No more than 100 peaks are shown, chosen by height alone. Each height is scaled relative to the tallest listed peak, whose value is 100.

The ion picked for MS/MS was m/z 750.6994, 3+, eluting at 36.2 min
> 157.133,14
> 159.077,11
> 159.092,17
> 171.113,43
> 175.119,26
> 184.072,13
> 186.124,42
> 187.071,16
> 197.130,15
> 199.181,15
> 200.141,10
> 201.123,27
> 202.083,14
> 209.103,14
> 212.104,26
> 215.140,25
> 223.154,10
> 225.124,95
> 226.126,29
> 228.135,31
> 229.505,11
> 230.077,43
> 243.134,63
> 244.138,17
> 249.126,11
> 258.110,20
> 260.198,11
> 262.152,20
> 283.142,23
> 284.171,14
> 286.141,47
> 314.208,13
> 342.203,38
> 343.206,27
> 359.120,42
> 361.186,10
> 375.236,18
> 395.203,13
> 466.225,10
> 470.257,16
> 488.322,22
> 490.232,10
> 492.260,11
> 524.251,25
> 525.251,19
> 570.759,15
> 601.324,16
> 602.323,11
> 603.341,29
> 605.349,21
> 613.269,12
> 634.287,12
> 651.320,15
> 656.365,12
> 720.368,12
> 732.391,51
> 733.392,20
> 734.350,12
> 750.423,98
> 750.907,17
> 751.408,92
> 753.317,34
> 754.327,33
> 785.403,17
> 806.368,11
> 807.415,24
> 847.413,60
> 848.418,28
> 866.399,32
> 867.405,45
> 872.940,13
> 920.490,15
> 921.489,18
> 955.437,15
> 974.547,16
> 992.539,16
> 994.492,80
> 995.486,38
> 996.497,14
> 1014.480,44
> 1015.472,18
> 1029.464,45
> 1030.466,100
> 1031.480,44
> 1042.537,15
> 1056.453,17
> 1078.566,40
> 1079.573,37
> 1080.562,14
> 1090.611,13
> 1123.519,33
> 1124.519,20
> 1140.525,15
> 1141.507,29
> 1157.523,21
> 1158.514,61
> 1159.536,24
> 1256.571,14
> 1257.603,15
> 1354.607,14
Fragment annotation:
- y1, 175.119
- a2, 202.083
- b2, 230.077
- y2, 262.152
- int(IIS), 314.208
- int(LDL), 342.203
- b3, 359.120
- y3, 375.236
- y4, 488.322
- y5, 603.341
- y6, 732.391
- y6+i, 733.392
- y7, 847.413
- y7+i, 848.418
- y8, 994.492
- b9, 1014.480
- b18-H2O^2, 1029.464
- y9, 1123.519
- y9+i, 1124.519
Assignment: NDEIGKELDLEFDEDIISR
ID confidence: near certain, 99%
Modified residues: none
Molecular formula: C96H152N24O38
Share of listed intensity explained: 24%
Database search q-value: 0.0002
Precursor neutral mass: 2249.076 Da
Order not shown by the fragments: N1-D2, I4-D9

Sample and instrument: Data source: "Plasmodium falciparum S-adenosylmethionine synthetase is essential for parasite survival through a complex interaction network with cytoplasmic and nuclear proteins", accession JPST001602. Digestion protease: trypsin. These are HCD spectra.